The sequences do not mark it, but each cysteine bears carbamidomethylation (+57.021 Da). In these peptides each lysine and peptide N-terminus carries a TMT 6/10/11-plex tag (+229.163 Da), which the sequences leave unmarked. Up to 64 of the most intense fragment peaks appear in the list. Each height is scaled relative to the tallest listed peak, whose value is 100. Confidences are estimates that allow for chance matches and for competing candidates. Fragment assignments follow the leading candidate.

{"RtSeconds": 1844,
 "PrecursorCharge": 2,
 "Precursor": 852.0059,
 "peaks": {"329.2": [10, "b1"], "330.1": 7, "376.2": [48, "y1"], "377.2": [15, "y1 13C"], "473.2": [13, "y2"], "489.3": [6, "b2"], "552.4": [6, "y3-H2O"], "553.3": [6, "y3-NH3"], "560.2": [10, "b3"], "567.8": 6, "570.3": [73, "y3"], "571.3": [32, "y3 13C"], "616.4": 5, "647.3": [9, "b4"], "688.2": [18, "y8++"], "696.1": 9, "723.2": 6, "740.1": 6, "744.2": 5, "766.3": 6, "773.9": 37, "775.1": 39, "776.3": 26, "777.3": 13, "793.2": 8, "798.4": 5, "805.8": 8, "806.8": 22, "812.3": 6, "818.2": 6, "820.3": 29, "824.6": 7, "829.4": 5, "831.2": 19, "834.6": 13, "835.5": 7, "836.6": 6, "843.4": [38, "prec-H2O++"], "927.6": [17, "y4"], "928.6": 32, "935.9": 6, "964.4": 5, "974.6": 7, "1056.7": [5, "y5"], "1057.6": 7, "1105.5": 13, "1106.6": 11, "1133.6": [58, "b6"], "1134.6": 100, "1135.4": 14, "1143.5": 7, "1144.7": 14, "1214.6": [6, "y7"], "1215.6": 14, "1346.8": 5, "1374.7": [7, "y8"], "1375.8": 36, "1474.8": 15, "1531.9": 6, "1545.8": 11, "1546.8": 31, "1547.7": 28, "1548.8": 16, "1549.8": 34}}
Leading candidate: VCASEKPPK, probability 99%
Mods: only the fixed ones
Theoretical neutral mass: 1702.0056 Da
Error: -4.9 ppm
Matched intensity: 35%
Cleavages seen: 8 of 8
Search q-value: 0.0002
Organism: Homo sapiens
Precursor neutral mass: 1701.997 Da

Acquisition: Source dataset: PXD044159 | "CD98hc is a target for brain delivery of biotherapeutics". The specimen is from Homo sapiens. Proteins were digested with trypsin. Spectra were recorded on Orbitrap Fusion using CID fragmentation. Fragment tolerance: 0.5 m/z.